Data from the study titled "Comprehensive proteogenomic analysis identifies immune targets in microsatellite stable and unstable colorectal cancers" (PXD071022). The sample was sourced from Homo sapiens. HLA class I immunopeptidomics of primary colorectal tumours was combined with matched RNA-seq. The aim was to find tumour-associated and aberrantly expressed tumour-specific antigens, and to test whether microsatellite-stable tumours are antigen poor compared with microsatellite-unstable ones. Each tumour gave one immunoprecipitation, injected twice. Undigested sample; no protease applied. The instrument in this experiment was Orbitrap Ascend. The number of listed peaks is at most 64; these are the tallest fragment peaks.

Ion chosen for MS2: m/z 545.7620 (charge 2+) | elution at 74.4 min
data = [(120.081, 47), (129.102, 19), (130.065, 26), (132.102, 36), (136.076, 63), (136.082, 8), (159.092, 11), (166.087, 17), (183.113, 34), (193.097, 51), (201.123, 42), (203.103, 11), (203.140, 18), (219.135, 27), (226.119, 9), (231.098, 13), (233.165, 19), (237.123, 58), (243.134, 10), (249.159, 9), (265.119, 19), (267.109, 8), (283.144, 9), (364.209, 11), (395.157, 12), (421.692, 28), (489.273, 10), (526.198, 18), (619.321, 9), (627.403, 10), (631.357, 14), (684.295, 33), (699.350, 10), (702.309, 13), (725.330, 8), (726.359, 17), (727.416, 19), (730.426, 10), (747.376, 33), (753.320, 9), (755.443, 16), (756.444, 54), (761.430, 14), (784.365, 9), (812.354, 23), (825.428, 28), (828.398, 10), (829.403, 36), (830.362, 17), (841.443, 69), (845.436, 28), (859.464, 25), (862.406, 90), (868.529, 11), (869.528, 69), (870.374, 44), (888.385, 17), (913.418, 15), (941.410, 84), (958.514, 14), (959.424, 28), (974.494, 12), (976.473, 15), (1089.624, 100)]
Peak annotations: 132.102: y1 +L, 203.140: y2 +A, 747.376: y6, 862.406: y7 +D, 702.309: b6, 888.385: b7 +W, 959.424: b8 +A, 684.295: b6-H2O, 870.374: b7-H2O, 941.410: b8-H2O, 201.123: a2, 159.092: W immonium
Sequence: EVDSRDWAL
P(correct): 99%
Molecular formula: C47H71N13O17 | Theoretical neutral mass: 1089.5091 Da | Error: +0.3 ppm | Matched intensity: 27% | Protein's organism: Homo sapiens | Order taken from the database: E1-V2, S4-D6